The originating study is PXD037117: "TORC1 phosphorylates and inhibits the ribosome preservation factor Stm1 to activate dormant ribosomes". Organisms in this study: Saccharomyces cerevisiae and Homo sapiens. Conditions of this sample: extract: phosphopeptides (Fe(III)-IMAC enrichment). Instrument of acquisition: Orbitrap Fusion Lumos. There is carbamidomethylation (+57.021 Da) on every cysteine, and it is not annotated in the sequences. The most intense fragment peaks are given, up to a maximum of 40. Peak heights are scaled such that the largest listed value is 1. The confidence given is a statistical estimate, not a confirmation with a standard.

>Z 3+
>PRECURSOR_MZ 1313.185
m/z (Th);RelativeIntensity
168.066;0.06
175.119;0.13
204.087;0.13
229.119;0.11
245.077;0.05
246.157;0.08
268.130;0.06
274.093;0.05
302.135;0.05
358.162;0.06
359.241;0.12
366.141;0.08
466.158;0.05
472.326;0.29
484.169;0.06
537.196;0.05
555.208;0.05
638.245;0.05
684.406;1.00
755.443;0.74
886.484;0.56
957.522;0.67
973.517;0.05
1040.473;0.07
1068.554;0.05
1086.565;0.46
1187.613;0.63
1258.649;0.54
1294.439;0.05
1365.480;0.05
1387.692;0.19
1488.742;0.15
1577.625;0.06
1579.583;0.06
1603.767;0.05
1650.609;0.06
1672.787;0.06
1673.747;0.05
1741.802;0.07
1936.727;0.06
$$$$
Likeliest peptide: IDEPSTPYHSMM(ox)GDDEDACS(ph)DTEATEAMAPDILAR
Certainty: 50%
Lower-ranked matches: IDEPSTPYHSM(ox)MGDDEDACS(ph)DTEATEAMAPDILAR, 40%
Peak annotations for the first candidate: 175.119 = y_1 | 229.119 = b_2 | 245.077 = int DE | 246.157 = y_2 | 302.135 = int TEA | 358.162 = b_3 | 359.241 = y_3 | 472.326 = y_4 | 684.406 = y_6 | 755.443 = y_7 | 886.484 = y_8 | 957.522 = y_9 | 1040.473 = b_9 | 1068.554 = y_10-H2O | 1086.565 = y_10 | 1187.613 = y_11 | 1258.649 = y_12 | 1387.692 = y_13 | 1488.742 = y_14 | 1577.625 = b_14 | 1603.767 = y_15 | 1672.787 = y_16-H3PO4 | 1936.727 = b_17